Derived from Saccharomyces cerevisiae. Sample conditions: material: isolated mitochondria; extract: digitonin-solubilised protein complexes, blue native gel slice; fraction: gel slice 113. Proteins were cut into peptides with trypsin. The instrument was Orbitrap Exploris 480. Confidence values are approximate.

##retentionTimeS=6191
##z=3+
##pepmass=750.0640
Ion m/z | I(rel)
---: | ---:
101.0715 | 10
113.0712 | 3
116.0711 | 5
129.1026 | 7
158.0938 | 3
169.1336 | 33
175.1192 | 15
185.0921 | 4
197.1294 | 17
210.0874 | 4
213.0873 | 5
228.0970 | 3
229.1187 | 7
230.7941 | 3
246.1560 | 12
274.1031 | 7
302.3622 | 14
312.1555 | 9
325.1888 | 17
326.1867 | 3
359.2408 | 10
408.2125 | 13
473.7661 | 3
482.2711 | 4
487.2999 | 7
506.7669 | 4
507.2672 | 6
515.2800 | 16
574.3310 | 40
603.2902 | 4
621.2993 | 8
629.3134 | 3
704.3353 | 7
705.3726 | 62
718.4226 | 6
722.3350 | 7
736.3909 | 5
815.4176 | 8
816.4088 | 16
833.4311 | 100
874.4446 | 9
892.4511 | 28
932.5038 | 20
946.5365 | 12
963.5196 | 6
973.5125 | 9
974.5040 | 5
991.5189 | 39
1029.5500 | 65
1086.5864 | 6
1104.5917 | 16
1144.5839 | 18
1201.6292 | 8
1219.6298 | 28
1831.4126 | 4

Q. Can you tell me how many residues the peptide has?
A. 21 amino acid residues.

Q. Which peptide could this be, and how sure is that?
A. N(deam)GTPLHTLGVIDPVQMSQLAR 98%

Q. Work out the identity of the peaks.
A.
101.0715,imm Q
158.0938,y1-NH3
169.1336,PV-CO internal
175.1192,y1
185.0921,DP-CO internal
197.1294,PV internal
213.0873,DP internal
229.1187,ID internal
246.1560,y2
274.1031,b3
312.1555,DPV internal
325.1888,PVQ internal
359.2408,y3
408.2125,y7-H2O^2+
487.2999,y4
506.7669,y9-NH3^2+
515.2800,y9^2+
574.3310,y5
603.2902,b6-H2O
621.2993,b6
704.3353,b7-H2O
705.3726,y6
815.4176,y7-H2O
816.4088,y7-NH3
833.4311,y7
874.4446,b9-H2O
892.4511,b9
932.5038,y8
963.5196,a10
973.5125,b10-H2O
974.5040,b10-NH3
991.5189,b10
1029.5500,y9
1086.5864,b11-H2O
1144.5839,y10
1201.6292,b12-H2O
1219.6298,b12